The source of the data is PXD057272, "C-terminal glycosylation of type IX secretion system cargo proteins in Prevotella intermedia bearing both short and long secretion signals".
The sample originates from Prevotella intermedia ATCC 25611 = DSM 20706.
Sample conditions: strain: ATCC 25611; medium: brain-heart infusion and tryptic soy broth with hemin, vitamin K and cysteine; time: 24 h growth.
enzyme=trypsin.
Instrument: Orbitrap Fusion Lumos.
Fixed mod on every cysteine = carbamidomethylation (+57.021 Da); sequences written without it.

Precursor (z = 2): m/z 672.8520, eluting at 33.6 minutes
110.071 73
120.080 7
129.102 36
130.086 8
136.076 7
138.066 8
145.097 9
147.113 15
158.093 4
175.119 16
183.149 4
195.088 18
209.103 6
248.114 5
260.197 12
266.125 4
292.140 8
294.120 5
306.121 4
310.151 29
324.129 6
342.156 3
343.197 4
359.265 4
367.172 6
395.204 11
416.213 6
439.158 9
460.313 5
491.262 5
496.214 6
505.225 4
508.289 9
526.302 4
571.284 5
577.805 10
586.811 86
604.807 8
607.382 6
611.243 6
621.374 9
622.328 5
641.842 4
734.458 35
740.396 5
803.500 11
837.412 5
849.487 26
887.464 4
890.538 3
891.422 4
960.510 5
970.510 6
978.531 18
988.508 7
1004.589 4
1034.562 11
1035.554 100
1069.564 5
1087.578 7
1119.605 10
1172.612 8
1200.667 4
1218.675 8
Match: TAHGEN[+0.9840]LLLGYR [99%]
Mods: deamidation on N6
Molecular formula: C59H93N17O19
Monoisotopic mass: 1343.6834 Da
Precursor mass error: +4.5 ppm
Intensity explained: 69%
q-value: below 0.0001
Precursor neutral mass: 1343.689 Da
Residues the ladder does not order: G10-Y11
Peak labels: 175.119 -> y1 | 395.204 -> y3 | 508.289 -> y4 | 621.374 -> y5 | 734.458 -> y6 | 849.487 -> y7 | 978.531 -> y8 | 1035.554 -> y9 | 1172.612 -> y10 | 586.811 -> y10++ | 622.328 -> y11++ | 310.151 -> b3 | 367.172 -> b4 | 496.214 -> b5 | 611.243 -> b6 | 306.121 -> b6++ | 837.412 -> b8 | 158.093 -> y1-NH3 | 491.262 -> y4-NH3 | 960.510 -> y8-H2O | 577.805 -> y10-H2O++ | 292.140 -> b3-H2O | 145.097 -> a2 | 195.088 -> int(HG) | 209.103 -> int(AH) | 266.125 -> int(AHG) | 324.129 -> int(HGE) | 439.158 -> int(HGEN[+0.9840]) | 110.071 -> immonium H | 136.076 -> immonium Y